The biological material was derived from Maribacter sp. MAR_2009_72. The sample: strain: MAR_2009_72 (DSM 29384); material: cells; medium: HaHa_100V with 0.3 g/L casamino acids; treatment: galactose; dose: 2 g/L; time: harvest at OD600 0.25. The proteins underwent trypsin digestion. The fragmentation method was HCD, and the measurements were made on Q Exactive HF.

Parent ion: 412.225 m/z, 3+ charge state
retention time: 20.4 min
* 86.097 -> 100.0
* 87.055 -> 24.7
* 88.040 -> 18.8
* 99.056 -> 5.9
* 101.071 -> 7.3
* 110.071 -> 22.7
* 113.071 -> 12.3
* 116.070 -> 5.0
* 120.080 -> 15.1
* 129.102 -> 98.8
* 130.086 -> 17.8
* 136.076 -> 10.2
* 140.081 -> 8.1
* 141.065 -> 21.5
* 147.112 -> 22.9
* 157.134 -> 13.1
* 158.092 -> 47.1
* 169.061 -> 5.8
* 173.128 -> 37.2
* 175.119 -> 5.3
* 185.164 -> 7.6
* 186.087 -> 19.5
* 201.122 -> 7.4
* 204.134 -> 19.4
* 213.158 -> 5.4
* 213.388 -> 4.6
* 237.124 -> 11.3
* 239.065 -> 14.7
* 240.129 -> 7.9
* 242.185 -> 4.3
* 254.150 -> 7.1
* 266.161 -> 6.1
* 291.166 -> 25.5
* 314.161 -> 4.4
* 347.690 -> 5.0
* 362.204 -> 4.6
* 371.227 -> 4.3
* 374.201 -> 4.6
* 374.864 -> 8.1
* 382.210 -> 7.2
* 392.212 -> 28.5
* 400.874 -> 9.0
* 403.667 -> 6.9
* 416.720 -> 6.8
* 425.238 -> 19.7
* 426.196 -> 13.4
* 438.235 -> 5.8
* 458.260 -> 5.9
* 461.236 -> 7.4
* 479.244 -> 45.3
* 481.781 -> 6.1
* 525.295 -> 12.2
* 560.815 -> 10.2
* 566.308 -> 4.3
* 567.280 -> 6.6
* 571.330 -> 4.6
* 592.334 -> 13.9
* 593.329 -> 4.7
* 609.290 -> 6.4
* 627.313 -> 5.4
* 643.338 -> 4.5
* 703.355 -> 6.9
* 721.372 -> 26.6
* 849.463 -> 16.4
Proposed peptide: NASLKEISTSGK 99%
Modified residues: none
Monoisotopic mass: 1233.6565 Da
Intensity explained: 69%
Cleavages seen: 11 of 11
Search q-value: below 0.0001
Precursor neutral mass: 1233.653 Da
Order taken from the database: none
Annotation: immonium L/I at 86.10, a1 at 87.06, y1-H2O at 129.10, y1-NH3 at 130.09, y1 at 147.11, a2 at 158.09, b2-NH3 at 169.06, int SL-CO at 173.13, b2 at 186.09, int SL at 201.12, y2 at 204.13, y5(2+) at 240.13, int LK at 242.19, y3 at 291.17, int LKE at 371.23, y4-H2O at 374.20, y4 at 392.21, y8-NH3(2+) at 416.72, y8(2+) at 425.24, int SLKE at 458.26, y5-H2O at 461.24, y5 at 479.24, y9(2+) at 481.78, y10(2+) at 525.30, y11(2+) at 560.82, y6 at 592.33, b6 at 643.34, y7-H2O at 703.36, y7 at 721.37, y8 at 849.46